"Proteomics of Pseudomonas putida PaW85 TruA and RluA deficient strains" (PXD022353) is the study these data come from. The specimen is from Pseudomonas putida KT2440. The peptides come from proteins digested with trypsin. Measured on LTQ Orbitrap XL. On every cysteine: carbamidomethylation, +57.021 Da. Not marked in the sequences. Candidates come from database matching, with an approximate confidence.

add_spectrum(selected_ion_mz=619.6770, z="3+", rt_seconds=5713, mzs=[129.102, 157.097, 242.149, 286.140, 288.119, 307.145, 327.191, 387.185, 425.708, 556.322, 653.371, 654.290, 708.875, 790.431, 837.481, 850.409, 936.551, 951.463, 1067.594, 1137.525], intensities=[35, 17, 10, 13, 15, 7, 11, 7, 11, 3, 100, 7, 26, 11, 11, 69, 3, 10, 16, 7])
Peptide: LAGAKPDAIVMHPGPINR
P(correct): 0.90
Other contenders: none
Formula: C82H137N25O22S | Theoretical neutral mass: 1856.0091 Da | Precursor error: +0.1 ppm | Backbone bonds with an ion: 7 of 17 | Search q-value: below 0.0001 | Protein match: Aspartate carbamoyltransferase catalytic subunit (pyrB, Q88D30) | Protein positions: 267-284 | Species: Pseudomonas putida | Precursor neutral mass: 1856.009 Da | Residues whose order the peaks leave open: L1-G3, A4-K5, P6-D7, A8-I9, H12-P13, G14-R18
Annotated peaks:
556.32	y5
790.43	y7
708.88	y13++
242.15	b3
653.37	b7
327.19	b7++
837.48	b9
936.55	b10
1067.59	b11
Likely co-fragmented peptide: VGETPVAFECK, 2+, precursor 618.80. Ions: b2 157.10, b3 286.14, y2 307.15, b4 387.19, y5 654.29, y7 850.41, y8 951.46, y10 1137.53